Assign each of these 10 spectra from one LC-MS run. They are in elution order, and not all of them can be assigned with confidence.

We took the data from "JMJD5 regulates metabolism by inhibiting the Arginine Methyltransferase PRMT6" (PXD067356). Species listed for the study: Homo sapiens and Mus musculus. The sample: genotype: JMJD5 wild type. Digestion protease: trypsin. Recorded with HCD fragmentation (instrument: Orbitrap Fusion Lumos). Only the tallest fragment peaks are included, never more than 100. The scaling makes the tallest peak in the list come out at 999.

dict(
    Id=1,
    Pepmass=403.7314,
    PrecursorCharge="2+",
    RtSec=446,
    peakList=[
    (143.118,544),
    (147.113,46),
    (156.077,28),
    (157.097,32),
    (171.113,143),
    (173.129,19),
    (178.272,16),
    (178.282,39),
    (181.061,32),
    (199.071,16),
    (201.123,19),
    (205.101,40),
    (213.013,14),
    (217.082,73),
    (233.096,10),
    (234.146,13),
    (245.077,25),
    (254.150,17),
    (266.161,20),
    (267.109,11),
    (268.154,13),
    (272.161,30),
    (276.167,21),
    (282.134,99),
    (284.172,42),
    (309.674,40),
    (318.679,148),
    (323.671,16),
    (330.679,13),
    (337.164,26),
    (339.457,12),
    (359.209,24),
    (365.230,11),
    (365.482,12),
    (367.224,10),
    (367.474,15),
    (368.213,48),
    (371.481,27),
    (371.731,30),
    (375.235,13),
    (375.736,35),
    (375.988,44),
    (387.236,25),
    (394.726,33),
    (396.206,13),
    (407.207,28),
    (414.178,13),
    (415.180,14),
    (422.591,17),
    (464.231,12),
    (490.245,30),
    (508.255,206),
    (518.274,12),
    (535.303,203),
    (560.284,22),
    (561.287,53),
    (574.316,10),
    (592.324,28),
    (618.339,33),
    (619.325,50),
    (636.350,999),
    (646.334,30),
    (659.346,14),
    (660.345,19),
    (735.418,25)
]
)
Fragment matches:
147.113 → y1 +K
535.303 → y4 +MTR
268.154 → y4²⁺
636.350 → y5 +T
318.679 → y5²⁺
735.418 → y6 +V
368.213 → y6²⁺
171.113 → b2 +AV
272.161 → b3 +T
660.345 → b6 +MTR
330.679 → b6²⁺
387.236 → y3-NH3
518.274 → y4-NH3
618.339 → y5-H2O
619.325 → y5-NH3
309.674 → y5-H2O²⁺
359.209 → y6-H2O²⁺
254.150 → b3-H2O
143.118 → a2
394.726 → prec-H2O²⁺
173.129 → internal VT-CO
201.123 → internal VT
205.101 → internal TM-CO
233.096 → internal TM
490.245 → internal TMTR
Candidate: AVTMTRK [80%]

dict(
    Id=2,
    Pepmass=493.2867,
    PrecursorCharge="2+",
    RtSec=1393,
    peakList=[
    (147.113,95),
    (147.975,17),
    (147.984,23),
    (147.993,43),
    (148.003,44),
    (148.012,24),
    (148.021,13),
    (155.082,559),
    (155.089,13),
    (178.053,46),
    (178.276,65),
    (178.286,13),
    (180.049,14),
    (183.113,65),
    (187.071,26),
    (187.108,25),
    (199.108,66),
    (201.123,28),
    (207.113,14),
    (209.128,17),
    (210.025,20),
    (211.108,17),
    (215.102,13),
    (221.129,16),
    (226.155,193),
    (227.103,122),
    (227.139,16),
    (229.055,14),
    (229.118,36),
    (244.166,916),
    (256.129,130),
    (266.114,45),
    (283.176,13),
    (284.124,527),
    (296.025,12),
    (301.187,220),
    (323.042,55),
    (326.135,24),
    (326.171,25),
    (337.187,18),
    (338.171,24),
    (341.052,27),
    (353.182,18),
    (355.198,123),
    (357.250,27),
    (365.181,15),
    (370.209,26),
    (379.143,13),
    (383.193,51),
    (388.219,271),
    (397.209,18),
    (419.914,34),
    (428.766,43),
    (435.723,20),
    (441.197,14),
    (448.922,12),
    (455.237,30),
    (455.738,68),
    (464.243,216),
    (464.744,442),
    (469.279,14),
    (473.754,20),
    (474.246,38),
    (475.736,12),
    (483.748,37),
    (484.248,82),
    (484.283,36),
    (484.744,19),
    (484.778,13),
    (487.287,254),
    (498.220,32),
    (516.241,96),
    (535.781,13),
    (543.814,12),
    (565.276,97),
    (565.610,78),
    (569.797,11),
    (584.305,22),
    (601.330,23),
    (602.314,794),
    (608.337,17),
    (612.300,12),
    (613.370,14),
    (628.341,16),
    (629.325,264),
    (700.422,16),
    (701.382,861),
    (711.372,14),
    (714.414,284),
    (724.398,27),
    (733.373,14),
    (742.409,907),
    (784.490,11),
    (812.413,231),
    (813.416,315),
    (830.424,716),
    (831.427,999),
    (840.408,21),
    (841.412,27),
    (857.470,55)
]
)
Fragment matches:
147.113 → y1 +K
244.166 → y2 +P
357.250 → y3 +L
700.422 → y6 +TEL
428.766 → y7²⁺ +R
516.241 → b4
629.325 → b5 +L
742.409 → b6 +L
226.155 → y2-H2O
227.139 → y2-NH3
612.300 → b5-NH3
724.398 → b6-H2O
601.330 → a5
714.414 → a6
484.283 → prec-H2O²⁺
484.778 → prec-NH3²⁺
Candidate: ERTELLPK [98%]
Stretches of unproven order: T3-E4
Further peaks fit a co-eluting peptide: GPEVDVSGPK (2+, m/z 492.75): b2 155.082, b3 284.124, y3 301.187, b4 383.193, y4 388.219, y5 487.287, b5 498.220, y6 602.314, y7 701.382, y8 830.424

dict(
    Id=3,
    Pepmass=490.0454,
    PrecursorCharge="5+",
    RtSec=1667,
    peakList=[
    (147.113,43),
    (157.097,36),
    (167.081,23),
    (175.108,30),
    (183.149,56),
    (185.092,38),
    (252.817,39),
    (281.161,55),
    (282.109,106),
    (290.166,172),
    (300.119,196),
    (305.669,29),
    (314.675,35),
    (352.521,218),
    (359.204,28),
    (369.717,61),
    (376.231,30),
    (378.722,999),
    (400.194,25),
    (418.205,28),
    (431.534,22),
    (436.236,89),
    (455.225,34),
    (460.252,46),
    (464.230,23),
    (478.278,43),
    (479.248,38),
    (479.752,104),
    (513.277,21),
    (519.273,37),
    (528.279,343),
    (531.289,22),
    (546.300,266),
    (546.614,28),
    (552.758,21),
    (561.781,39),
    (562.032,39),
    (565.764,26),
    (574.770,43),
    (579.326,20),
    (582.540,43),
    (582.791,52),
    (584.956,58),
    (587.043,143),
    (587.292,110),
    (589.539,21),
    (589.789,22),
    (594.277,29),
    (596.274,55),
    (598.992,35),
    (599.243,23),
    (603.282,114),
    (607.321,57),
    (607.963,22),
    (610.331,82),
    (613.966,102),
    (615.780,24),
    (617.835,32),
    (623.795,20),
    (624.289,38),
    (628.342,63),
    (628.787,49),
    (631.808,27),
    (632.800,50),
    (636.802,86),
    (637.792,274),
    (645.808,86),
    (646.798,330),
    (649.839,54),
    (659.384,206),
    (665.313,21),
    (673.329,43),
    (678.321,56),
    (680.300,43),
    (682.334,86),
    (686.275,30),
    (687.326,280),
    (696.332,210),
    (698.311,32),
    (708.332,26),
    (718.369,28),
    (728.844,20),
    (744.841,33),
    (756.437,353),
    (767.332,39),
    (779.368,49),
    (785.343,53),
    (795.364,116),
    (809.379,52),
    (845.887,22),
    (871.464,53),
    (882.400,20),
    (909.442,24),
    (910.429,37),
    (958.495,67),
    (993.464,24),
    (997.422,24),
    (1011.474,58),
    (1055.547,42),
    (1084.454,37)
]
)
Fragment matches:
147.113 → y1 +K
546.300 → y5
659.384 → y6 +L
756.437 → y7 +P
378.722 → y7²⁺
252.817 → y7³⁺
871.464 → y8 +D
436.236 → y8²⁺
958.495 → y9 +S
479.752 → y9²⁺
1055.547 → y10 +P
528.279 → y10²⁺
352.521 → y10³⁺
649.839 → y13²⁺ +GSV
718.369 → y14²⁺ +H
479.248 → y14³⁺
546.614 → y16³⁺ +TT
584.956 → y17³⁺ +D
613.966 → y18³⁺ +S
359.204 → b3 +TTR
460.252 → b4 +T
607.321 → b5 +F
809.379 → b7 +SD
910.429 → b8 +T
1011.474 → b9 +T
574.770 → b10²⁺ +H
603.282 → b11²⁺ +G
646.798 → b12²⁺ +S
431.534 → b12³⁺
696.332 → b13²⁺ +V
845.887 → b16²⁺ +PSD
369.717 → y7-H2O²⁺
519.273 → y10-H2O²⁺
185.092 → b2-H2O
993.464 → b9-H2O
565.764 → b10-H2O²⁺
594.277 → b11-H2O²⁺
637.792 → b12-H2O²⁺
687.326 → b13-H2O²⁺
779.368 → b15-H2O²⁺
175.108 → a2
579.326 → a5
282.109 → internal PSD-H2O
300.119 → internal PSD
400.194 → internal GRAD
610.331 → internal PLGRAD
Candidate: TTRTFSDTTHGSVPSDPLGRADK [99%]
Protein's organism: Homo sapiens
Stretches of unproven order: T1-R3, G19-D22

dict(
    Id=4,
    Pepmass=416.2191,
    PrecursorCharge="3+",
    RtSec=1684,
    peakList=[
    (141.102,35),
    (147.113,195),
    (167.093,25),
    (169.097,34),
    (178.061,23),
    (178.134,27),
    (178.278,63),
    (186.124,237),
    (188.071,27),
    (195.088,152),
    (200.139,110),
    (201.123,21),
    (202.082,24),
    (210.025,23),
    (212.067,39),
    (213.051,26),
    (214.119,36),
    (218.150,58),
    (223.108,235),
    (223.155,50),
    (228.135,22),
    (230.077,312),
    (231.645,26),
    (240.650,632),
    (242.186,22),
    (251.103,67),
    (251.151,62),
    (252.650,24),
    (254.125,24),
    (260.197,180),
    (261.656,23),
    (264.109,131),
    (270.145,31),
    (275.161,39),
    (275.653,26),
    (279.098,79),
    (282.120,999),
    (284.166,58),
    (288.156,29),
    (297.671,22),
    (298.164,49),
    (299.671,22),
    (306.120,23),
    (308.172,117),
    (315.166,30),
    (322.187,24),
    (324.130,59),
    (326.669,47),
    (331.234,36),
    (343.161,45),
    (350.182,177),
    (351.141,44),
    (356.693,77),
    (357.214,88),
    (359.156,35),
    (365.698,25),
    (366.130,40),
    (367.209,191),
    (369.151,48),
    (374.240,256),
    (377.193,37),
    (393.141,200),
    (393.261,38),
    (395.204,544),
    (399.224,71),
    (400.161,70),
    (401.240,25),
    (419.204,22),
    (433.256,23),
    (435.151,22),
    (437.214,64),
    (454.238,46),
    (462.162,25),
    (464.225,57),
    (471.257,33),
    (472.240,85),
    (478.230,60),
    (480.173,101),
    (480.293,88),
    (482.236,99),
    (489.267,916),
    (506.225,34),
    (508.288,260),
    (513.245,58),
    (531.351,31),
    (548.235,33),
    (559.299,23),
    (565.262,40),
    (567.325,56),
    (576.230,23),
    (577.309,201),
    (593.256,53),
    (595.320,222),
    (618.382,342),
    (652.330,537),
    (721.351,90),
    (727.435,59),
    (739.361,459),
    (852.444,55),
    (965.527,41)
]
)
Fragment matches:
147.113 → y1 +K
260.197 → y2 +I
374.240 → y3 +N
489.267 → y4 +D
652.330 → y5 +Y
326.669 → y5²⁺
739.361 → y6 +S
852.444 → y7 +L
965.527 → y8 +I
282.120 → b3 +SGH
395.204 → b4 +I
508.288 → b5 +L
595.320 → b6 +S
298.164 → b6²⁺
242.186 → y2-H2O
357.214 → y3-NH3
471.257 → y4-H2O
472.240 → y4-NH3
721.351 → y6-H2O
264.109 → b3-H2O
377.193 → b4-H2O
577.309 → b6-H2O
254.125 → a3
367.209 → a4
480.293 → a5
567.325 → a6
167.093 → internal GH-CO
195.088 → internal GH
200.139 → internal NI-CO
201.123 → internal LS
202.082 → internal DN-CO
223.108 → internal SY-CO
223.155 → internal HI-CO
228.135 → internal NI
230.077 → internal DN
251.103 → internal SY
251.151 → internal HI
279.098 → internal YD
308.172 → internal GHI
343.161 → internal DNI
366.130 → internal SYD
393.141 → internal YDN
480.173 → internal SYDN
506.225 → internal YDNI
Candidate: SGHILSYDNIK [99%]
Stretches of unproven order: S1-H3

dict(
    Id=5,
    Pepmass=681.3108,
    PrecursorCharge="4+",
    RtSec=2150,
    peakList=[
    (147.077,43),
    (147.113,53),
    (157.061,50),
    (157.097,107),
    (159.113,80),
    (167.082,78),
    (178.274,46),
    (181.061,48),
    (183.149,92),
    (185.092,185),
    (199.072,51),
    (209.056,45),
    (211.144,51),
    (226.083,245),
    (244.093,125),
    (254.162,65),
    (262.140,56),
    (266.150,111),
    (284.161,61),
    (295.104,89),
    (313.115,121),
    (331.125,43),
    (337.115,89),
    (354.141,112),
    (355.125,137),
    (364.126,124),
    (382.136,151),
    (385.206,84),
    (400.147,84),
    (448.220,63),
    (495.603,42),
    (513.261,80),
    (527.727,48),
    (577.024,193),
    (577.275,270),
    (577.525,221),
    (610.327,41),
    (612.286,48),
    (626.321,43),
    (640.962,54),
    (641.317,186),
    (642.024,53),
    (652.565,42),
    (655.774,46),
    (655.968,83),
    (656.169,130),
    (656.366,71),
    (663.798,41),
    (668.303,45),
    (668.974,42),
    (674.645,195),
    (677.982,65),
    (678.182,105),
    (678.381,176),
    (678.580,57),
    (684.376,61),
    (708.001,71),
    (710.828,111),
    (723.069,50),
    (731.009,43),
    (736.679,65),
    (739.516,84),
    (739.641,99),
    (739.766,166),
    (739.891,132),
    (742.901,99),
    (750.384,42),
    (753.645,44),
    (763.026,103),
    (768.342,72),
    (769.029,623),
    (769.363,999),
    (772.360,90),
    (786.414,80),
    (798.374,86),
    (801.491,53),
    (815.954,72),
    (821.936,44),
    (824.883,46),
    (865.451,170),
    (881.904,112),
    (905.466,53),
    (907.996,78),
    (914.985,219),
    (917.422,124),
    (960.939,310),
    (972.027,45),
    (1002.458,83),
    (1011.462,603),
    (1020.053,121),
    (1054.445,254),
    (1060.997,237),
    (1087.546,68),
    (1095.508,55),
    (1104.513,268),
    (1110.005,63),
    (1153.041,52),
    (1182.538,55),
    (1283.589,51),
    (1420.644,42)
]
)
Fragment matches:
147.113 → y1 +K
262.140 → y2 +D
448.220 → y3 +W
1054.445 → y7
527.727 → y7²⁺
1182.538 → y8 +K
1283.589 → y9 +T
1420.644 → y10 +H
710.828 → y10²⁺
768.342 → y11²⁺ +D
824.883 → y12²⁺ +L
881.904 → y13²⁺ +N
917.422 → y14²⁺ +A
960.939 → y15²⁺ +S
640.962 → y15³⁺
1011.462 → y16²⁺ +T
674.645 → y16³⁺
1060.997 → y17²⁺ +V
1104.513 → y18²⁺ +S
736.679 → y18³⁺
1153.041 → y19²⁺ +P
769.029 → y19³⁺
244.093 → b2 +EN
331.125 → b3 +S
1002.458 → y16-H2O²⁺
1095.508 → y18-H2O²⁺
226.083 → b2-H2O
313.115 → b3-H2O
400.147 → b4-H2O
266.150 → internal PSV-H2O
284.161 → internal PSV
354.141 → internal DHT
385.206 → internal PSVT
769.363 → y19³⁺ M+1
Candidate: ENSSPSVTSANLDHTKPC(+57.02)WYWDK [99%]
Stretches of unproven order: E1-N2, P17-Y20

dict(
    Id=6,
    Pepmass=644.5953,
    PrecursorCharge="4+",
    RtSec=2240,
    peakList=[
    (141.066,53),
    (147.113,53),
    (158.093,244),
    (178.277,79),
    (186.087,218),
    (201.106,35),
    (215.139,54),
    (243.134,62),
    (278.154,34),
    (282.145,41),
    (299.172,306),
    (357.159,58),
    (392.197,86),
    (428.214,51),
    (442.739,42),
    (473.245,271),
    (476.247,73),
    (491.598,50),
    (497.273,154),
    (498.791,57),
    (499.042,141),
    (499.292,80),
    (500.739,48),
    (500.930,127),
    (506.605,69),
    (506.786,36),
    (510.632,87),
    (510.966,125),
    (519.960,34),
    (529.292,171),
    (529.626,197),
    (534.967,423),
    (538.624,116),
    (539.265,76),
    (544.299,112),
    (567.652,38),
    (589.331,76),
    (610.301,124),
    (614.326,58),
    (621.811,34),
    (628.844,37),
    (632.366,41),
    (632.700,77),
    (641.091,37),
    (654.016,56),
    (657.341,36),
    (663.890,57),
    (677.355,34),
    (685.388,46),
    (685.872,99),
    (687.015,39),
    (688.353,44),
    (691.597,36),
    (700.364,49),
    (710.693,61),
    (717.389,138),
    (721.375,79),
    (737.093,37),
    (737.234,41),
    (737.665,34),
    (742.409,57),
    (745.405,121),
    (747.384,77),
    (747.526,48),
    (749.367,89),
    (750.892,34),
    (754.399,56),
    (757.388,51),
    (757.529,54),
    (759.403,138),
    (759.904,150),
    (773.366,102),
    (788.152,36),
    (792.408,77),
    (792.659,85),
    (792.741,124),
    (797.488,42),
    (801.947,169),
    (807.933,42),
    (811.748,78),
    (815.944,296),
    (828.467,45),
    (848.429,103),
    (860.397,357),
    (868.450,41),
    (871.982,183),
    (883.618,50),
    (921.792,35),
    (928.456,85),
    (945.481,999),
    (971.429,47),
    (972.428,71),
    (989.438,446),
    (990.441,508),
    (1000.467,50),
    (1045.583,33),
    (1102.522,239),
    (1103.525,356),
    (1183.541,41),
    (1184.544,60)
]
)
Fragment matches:
147.113 → y1 +K
476.247 → y4 +NTN
589.331 → y5 +I
717.389 → y6 +Q
848.429 → y7 +M
945.481 → y8 +P
473.245 → y8²⁺
614.326 → b5
442.739 → b7²⁺ +NR
506.786 → b8²⁺ +K
628.844 → b10²⁺ +PF
685.872 → b11²⁺ +N
759.403 → b12²⁺ +F
506.605 → b12³⁺
815.944 → b13²⁺ +L
544.299 → b13³⁺
700.364 → y6-NH3
928.456 → y8-NH3
677.355 → b11-NH3²⁺
750.892 → b12-NH3²⁺
357.159 → internal PMQ
759.904 → b12²⁺ M+1
Candidate: RQLSENRKPFNFLPMQINTNK [99%]
Stretches of unproven order: R1-E5, N6-R7, P9-F10, N18-N20
Further peaks fit a co-eluting peptide: NALESYAFNMK (2+, m/z 644.31): b2 186.087, y2 278.154, b3 299.172, y3 392.197, b4 428.214, y4 539.265, y5 610.301, y6 773.366, y7 860.397, y8 989.438, y9 1102.522

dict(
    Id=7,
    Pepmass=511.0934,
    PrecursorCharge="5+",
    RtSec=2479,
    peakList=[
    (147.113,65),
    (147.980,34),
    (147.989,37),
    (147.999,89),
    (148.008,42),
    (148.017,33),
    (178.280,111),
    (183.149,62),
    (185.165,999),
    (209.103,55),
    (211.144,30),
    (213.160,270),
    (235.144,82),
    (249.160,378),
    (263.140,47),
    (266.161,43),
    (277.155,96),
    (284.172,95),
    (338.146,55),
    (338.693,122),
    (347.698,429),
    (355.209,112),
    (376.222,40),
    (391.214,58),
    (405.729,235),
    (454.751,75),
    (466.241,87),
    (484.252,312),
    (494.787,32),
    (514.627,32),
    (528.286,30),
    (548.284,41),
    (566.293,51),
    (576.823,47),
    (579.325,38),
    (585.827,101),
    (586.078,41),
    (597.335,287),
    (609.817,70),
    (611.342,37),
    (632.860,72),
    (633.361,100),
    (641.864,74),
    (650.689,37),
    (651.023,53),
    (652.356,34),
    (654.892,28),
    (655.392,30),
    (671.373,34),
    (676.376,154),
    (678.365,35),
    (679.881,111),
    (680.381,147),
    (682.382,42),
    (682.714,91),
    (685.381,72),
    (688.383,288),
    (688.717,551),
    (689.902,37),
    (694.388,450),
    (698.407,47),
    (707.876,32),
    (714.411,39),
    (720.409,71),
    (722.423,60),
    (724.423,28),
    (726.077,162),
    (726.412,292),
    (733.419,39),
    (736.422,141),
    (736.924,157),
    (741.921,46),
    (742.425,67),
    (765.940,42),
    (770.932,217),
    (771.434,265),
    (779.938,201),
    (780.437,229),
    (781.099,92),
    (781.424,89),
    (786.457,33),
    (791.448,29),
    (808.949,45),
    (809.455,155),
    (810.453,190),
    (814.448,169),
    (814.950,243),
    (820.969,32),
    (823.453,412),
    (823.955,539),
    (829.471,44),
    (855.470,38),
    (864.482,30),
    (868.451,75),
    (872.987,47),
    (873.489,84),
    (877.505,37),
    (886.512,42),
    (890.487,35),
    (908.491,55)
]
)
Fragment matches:
147.113 → y1 +K
284.172 → y2 +H
355.209 → y3 +A
484.252 → y4 +E
597.335 → y5 +L
694.388 → y6 +P
347.698 → y6²⁺
781.424 → y7 +S
391.214 → y7²⁺
868.451 → y8 +S
650.689 → y18³⁺
688.383 → y19³⁺ +L
726.077 → y20³⁺ +I
780.437 → y21³⁺ +Y
213.160 → b2 +LV
376.222 → b3 +Y
266.161 → y2-H2O
466.241 → y4-H2O
579.325 → y5-H2O
338.693 → y6-H2O²⁺
877.505 → b16-NH3²⁺
185.165 → a2
338.146 → internal EAH
548.284 → internal PLEAH
651.023 → y18³⁺ M+1
688.717 → y19³⁺ M+1
726.412 → y20³⁺ M+1
Candidate: LVYILNRDAAARLTISSPLEAHK [99%]
Stretches of unproven order: L1-V2, N6-I15

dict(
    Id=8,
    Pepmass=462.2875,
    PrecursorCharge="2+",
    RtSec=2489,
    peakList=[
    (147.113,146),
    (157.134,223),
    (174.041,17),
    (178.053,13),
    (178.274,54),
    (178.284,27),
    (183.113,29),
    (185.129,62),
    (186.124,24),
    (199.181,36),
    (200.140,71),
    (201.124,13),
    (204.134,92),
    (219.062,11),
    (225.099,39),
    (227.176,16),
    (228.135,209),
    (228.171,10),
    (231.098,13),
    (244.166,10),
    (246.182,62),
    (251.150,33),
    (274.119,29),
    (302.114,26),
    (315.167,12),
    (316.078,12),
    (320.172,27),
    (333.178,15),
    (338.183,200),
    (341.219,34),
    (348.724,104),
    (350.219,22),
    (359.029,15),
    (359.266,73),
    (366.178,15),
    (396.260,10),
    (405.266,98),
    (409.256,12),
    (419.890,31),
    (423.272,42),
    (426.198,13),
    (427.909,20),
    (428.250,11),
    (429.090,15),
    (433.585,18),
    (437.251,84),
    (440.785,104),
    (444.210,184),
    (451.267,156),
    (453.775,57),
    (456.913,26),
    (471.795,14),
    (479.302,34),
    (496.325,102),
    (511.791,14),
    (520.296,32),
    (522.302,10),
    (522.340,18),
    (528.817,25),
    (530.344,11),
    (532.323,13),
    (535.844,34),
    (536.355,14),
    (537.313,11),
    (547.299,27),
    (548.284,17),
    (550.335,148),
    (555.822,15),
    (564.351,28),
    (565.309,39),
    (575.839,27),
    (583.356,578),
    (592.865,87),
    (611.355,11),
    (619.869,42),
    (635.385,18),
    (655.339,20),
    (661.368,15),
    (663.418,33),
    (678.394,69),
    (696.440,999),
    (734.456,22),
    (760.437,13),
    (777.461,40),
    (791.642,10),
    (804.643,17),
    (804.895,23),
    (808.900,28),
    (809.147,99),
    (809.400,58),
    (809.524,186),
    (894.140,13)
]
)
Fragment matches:
147.113 → y1 +K
246.182 → y2 +V
359.266 → y3 +L
496.325 → y4 +H
200.140 → b2 +AK
315.167 → b3 +D
428.250 → b4 +L
565.309 → b5 +H
678.394 → b6 +L
777.461 → b7 +V
228.171 → y2-H2O
479.302 → y4-NH3
183.113 → b2-NH3
547.299 → b5-H2O
548.284 → b5-NH3
661.368 → b6-NH3
760.437 → b7-NH3
537.313 → a5
453.775 → prec-NH3²⁺
Candidate: AKDLHLVK [90%]
Protein's organism: Mus musculus
Stretches of unproven order: A1-K2

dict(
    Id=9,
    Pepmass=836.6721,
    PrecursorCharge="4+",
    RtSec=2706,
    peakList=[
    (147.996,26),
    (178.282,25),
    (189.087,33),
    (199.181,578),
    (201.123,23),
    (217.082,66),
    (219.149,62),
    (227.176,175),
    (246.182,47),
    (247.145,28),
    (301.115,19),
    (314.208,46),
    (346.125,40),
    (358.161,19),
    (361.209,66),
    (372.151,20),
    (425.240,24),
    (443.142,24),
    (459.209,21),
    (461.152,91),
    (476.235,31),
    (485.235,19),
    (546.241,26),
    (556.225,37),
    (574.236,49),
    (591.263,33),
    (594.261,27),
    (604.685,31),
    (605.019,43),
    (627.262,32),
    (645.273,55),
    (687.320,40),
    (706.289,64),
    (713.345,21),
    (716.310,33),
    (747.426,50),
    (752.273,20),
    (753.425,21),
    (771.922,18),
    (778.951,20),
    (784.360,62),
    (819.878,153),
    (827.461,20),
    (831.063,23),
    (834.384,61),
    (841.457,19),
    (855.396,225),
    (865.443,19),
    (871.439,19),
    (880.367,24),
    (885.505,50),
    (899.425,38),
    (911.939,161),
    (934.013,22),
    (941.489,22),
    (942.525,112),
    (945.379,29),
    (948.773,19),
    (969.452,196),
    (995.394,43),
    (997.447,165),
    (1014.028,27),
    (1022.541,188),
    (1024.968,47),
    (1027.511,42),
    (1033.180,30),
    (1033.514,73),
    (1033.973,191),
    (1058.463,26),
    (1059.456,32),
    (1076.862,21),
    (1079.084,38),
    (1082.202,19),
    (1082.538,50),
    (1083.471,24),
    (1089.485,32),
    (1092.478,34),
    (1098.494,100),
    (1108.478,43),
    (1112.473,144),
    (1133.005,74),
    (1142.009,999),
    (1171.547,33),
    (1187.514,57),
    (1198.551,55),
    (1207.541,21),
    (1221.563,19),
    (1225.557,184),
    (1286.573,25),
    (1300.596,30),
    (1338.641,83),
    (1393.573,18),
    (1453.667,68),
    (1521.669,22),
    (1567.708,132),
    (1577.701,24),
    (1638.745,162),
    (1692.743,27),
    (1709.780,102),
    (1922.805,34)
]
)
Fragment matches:
778.951 → y13²⁺
885.505 → y15²⁺ +VN
942.525 → y16²⁺ +N
1022.541 → y17²⁺ +C(+57.02)
1079.084 → y18²⁺ +L
1033.180 → y26³⁺
1082.202 → y27³⁺ +F
247.145 → b2 +VF
899.425 → b8
1059.456 → b9 +C(+57.02)
1187.514 → b10 +Q
594.261 → b10²⁺
1300.596 → b11 +L
1058.463 → b18²⁺
827.461 → y14-NH3²⁺
934.013 → y16-NH3²⁺
1014.028 → y17-NH3²⁺
219.149 → a2
1033.514 → y26³⁺ M+1
1082.538 → y27³⁺ M+1
Candidate: VFETEHGVC(+57.02)QLC(+57.02)NVNAQELFLRLRDAPK [90%]
Protein's organism: Homo sapiens
Stretches of unproven order: E3-V8, V14-N15, A16-E18, L19-K28

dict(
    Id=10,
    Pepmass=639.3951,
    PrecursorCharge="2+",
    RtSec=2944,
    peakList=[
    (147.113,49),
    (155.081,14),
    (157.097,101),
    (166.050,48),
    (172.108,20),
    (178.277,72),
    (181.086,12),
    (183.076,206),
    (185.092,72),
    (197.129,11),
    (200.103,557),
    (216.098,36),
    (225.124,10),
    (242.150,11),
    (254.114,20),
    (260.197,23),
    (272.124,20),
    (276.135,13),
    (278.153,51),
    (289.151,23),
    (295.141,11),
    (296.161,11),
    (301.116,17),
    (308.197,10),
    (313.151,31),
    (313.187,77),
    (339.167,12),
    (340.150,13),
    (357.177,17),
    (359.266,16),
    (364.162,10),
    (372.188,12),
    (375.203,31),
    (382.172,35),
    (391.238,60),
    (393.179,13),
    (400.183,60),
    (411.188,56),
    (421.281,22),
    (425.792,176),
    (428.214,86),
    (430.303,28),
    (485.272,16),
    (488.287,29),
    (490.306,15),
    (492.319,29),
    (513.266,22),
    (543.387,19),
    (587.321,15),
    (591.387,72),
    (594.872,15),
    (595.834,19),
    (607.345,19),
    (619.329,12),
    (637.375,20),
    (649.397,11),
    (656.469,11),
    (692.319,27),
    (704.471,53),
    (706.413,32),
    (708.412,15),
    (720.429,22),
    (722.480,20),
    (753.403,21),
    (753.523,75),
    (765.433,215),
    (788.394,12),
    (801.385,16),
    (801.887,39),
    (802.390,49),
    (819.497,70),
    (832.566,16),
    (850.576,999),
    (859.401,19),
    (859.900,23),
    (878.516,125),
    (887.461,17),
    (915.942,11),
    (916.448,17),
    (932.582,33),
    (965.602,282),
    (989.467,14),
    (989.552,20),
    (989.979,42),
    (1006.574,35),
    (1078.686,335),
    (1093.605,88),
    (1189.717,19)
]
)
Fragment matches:
147.113 → y1 +K
260.197 → y2 +L
359.266 → y3 +V
430.303 → y4 +A
543.387 → y5 +L
656.469 → y6 +L
753.523 → y7 +P
850.576 → y8 +P
425.792 → y8²⁺
965.602 → y9 +D
1078.686 → y10 +L
200.103 → b2 +AQ
313.187 → b3 +L
428.214 → b4 +D
1189.717 → y11-NH3
594.872 → y11-H2O²⁺
183.076 → b2-NH3
296.161 → b3-NH3
411.188 → b4-NH3
172.108 → a2
242.150 → internal QL
308.197 → internal PPL
357.177 → internal QLD
421.281 → internal PPLL
492.319 → internal PPLLA
591.387 → internal PPLLAV
Candidate: AQLDPPLLAVLK [99%]
Protein's organism: Homo sapiens
Stretches of unproven order: A1-Q2